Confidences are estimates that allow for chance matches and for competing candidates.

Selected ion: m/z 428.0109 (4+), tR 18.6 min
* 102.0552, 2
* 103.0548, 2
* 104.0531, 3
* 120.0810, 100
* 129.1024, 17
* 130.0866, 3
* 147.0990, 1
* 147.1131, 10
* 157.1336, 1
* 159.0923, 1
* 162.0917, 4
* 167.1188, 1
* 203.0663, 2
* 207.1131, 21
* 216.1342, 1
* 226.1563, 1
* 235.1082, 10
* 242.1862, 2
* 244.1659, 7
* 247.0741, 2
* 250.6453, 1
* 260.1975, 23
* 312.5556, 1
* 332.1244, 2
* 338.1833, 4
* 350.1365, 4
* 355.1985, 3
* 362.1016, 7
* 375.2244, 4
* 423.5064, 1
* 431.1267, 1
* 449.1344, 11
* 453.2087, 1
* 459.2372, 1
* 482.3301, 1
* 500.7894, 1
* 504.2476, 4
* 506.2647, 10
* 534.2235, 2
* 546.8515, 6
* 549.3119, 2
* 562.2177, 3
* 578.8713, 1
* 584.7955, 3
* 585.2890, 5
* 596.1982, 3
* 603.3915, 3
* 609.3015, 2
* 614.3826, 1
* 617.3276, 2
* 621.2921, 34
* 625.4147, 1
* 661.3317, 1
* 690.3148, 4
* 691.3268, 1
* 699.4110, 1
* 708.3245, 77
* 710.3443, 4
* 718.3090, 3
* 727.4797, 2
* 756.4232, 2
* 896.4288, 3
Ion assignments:
y1 +K 147.1131
y2 +P 244.1659
y4 +ME 504.2476
y5 +L 617.3276
b5 625.4147
b8^2 +KPL 482.3301
b9^2 +E 546.8515
b10^2 +L 603.3915
y1-H2O 129.1024
y1-NH3 130.0866
y2-H2O 226.1563
y3-H2O 355.1985
precursor-H2O^4 423.5064
imm(E) 102.0552
imm(M) 104.0531
What it could be:
- IRINKKPLELMEPK, 0.90
Formula: C77H137N21O20S
Error: +4.4 ppm
Bonds covered: 6 of 13
Residues the ladder does not order: I1-K5, K6-L8, M11-E12
Apparently also in the isolation window: FSDMDIK (2+, m/z 428.20): b2 235.1082, y2 260.1975, b3 350.1365, y3 375.2244, y4 506.2647, y5 621.2921, y6 708.3245

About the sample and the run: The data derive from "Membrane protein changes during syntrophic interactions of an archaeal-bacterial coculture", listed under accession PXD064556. Species in the dataset: Nitratidesulfovibrio vulgaris str. Hildenborough and Methanococcus maripaludis S2. Sample conditions: treatment: monoculture; material: whole cells; medium: CCMA medium, anaerobic, 37 °C; time: stationary phase. The enzyme used for digestion was trypsin. Acquisition: HCD on Orbitrap Exploris 480.